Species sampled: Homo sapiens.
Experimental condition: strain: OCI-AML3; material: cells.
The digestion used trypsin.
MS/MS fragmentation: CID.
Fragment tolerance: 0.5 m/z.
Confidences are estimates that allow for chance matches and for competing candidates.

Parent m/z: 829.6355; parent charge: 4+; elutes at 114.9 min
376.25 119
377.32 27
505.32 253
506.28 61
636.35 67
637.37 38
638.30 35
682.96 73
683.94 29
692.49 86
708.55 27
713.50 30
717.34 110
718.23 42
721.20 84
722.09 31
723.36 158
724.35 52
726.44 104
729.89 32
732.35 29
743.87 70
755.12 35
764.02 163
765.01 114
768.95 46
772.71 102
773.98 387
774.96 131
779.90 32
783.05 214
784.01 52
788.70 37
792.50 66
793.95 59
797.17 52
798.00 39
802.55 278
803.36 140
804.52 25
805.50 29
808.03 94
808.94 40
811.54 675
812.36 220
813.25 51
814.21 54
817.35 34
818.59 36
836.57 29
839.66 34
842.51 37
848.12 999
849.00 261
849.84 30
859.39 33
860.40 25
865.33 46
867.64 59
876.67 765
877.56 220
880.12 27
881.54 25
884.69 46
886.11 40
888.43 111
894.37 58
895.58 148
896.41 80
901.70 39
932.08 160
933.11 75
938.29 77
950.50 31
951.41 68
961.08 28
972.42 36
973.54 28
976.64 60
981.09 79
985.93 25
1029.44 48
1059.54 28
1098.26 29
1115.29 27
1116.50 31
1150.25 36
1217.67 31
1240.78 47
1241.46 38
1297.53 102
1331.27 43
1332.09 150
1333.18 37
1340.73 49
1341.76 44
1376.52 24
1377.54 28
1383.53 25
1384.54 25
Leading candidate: NSMHVDMADEAYSIGPAPSQQSYLSMEK(tmt)
Confidence: 0.99
Lower-ranked matches: n/a
Modifications: a TMT 6/10/11-plex tag on K28
Elemental formula: C138[13C]4H220N35[15N]O49S3
Cleavages seen: 9 of 27
Protein match: Methylcrotonoyl-CoA carboxylase subunit alpha, mitochondrial (MCCC1, Q96RQ3)
Location: 85-112
Taxon: Homo sapiens
Measured neutral mass: 3314.513 Da
Order taken from the database: N1-S13, P16-A17, P18-Y23
Assigned peaks: y(1) at 376.25 | y(1)+i at 377.32 | y(2) at 505.32 | y(2)+i at 506.28 | y(3) at 636.35 | y(4) at 723.36 | y(4)+i at 724.35 | b(13)^2 at 726.44 | y(11)^2 at 764.02 | b(14)-H2O^2 at 773.98 | b(14)^2 at 783.05 | b(15)-H2O^2 at 802.55 | b(15)^2 at 811.54 | y(5) at 836.57 | y(13)^2 at 848.12 | y(14)^2 at 876.67 | b(17)^2 at 895.58 | b(24)^2 at 1297.53